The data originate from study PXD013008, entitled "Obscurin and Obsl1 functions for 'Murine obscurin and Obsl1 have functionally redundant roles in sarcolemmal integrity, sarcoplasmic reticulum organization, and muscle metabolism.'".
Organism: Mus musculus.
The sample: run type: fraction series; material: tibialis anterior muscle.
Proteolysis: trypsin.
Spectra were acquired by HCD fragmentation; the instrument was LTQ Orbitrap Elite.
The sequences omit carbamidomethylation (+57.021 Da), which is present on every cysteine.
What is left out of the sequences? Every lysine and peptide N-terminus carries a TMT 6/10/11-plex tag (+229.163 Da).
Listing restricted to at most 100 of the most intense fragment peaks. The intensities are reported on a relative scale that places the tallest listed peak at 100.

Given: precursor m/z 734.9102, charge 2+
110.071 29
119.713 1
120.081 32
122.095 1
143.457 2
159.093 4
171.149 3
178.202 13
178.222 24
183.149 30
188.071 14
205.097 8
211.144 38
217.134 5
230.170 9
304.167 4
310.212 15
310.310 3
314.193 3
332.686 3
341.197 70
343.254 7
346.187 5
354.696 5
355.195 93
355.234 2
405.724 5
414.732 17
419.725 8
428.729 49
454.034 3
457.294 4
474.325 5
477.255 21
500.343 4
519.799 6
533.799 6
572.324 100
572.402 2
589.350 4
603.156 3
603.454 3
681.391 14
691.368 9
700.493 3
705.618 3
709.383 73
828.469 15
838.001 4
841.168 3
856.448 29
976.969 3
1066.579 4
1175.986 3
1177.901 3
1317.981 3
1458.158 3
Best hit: LNDHFPLVVW (confidence 0.99)
Mods: only the fixed ones
Molecular formula: C69[13C]4H106N15[15N]O16
Calculated monoisotopic mass: 1467.8077 Da
Taxon: Mus musculus
Stretches of unproven order: none
Peak annotations: 572.324 is b3, 709.383 is b4, 428.729 is b5(2+), 211.144 is int PL, 120.081 is F immonium, 183.149 is int PL-CO, 110.071 is H immonium, 856.448 is b5, 477.255 is b6(2+), 310.212 is int PLV, 681.391 is a4, 691.368 is b4-H2O, 230.170 is cleaved tag, 419.725 is b5-H2O(2+), 205.097 is y1, 343.254 is b1, 533.799 is b7(2+), 457.294 is b2, 304.167 is y2, 1066.579 is b7, 159.093 is W immonium